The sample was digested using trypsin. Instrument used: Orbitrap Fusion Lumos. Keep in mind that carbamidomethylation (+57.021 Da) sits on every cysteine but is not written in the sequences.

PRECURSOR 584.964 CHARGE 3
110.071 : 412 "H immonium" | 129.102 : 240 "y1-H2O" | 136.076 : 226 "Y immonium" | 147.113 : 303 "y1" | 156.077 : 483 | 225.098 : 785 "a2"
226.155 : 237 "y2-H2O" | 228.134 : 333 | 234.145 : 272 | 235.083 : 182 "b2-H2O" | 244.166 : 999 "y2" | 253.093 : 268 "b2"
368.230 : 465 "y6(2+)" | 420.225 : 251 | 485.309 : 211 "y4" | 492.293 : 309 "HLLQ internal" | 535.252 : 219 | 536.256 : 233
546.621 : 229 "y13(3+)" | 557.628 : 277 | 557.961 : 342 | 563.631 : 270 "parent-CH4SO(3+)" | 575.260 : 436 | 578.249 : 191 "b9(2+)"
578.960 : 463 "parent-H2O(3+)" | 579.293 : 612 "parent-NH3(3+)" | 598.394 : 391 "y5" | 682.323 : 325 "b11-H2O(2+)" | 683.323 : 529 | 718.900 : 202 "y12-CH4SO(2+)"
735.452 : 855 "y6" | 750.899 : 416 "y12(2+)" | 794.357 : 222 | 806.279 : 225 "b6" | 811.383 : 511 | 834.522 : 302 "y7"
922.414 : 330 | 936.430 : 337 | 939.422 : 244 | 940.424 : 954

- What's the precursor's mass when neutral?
  The value is 1751.870 Da, the product of (m/z − 1.00728) and 3.

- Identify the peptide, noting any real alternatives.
  1. DHYNEM[Oxidation]LVHLLQPK (0.99)